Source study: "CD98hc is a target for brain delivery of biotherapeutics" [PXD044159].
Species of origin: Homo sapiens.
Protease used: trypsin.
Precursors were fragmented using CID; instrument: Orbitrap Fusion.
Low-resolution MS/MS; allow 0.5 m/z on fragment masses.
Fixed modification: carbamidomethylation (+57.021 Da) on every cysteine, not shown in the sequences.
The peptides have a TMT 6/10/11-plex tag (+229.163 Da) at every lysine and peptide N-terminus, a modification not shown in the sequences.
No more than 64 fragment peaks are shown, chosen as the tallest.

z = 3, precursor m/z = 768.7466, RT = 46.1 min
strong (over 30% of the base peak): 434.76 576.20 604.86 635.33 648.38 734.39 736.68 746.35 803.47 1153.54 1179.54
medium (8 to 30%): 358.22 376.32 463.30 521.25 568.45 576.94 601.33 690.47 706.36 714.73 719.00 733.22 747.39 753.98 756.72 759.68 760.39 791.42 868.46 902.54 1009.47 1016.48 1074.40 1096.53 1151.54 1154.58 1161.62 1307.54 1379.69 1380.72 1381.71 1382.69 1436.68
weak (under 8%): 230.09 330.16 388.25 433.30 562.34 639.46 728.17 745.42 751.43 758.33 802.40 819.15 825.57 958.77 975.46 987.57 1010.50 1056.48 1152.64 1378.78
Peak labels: {"y1-H2O": 358.22, "y1": 376.32, "b2": 388.25, "y2": 433.30, "y7²⁺": 434.76, "y8²⁺": 463.30, "b11-H2O²⁺": 568.45, "y10²⁺": 576.20, "y4": 601.33, "y11²⁺": 604.86, "y12-H2O²⁺": 639.46, "y12²⁺": 648.38, "b13²⁺": 690.47, "b14²⁺": 719.00, "y14²⁺": 733.22, "b6-H2O": 734.39, "b15-H2O²⁺": 758.33, "y16²⁺": 825.57, "y7": 868.46, "y19²⁺": 958.77, "y20²⁺": 987.57, "b9": 1009.47, "b9+i": 1010.50, "b10": 1096.53, "y10": 1151.54, "y10+i": 1152.64, "b11": 1153.54, "b11+i": 1154.58, "b13": 1379.69, "b14": 1436.68}
Suggested sequence: TGPP[Oxidation]GPSGISGP[Oxidation]P[Oxidation]GPP[Oxidation]GPAGK [55%]; TGP[Oxidation]PGPSGISGP[Oxidation]P[Oxidation]GPP[Oxidation]GPAGK [10%]; TGPPGP[Oxidation]SGISGP[Oxidation]P[Oxidation]GPP[Oxidation]GPAGK [5%]
The doubt is over which residue is modified.
Measured neutral mass: 2303.218 Da